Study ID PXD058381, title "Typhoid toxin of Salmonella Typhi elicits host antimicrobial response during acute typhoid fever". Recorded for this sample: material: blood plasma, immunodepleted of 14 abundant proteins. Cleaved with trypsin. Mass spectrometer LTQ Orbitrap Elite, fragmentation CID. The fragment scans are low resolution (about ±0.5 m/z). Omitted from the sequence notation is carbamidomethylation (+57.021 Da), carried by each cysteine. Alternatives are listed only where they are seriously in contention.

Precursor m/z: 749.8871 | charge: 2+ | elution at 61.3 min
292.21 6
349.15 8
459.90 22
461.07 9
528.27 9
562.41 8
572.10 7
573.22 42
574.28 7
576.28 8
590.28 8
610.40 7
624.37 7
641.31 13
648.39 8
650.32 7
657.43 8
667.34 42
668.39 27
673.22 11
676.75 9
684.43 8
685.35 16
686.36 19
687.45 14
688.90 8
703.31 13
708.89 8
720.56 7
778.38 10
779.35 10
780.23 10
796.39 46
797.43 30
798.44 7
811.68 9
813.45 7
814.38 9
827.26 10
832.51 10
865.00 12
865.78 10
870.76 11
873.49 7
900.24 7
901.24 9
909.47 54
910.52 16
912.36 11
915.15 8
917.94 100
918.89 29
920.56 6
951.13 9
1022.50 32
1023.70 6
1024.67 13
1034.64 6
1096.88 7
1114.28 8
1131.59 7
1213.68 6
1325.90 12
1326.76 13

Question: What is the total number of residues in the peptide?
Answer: 13 residues.

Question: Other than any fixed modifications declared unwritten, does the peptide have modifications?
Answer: No, none.

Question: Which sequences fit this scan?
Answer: QGYQLIEGNQVLH (99%)

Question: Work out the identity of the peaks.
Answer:
349.15	b3
573.22	b5-NH3
574.28	b5-NH3 13C
576.28	y10 2+
590.28	b5
610.40	y5
648.39	y11-H2O 2+
650.32	y6-NH3
657.43	y11 2+
667.34	y6
685.35	b6-H2O
686.36	b6-NH3
703.31	b6
778.38	y7-H2O
796.39	y7
797.43	y7 13C
814.38	b7-H2O
832.51	b7
909.47	y8
910.52	y8 13C
1022.50	y9
1023.70	y9 13C
1131.59	b10
1213.68	b11-NH3
1326.76	b12-NH3

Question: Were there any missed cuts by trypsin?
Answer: No missed cleavages.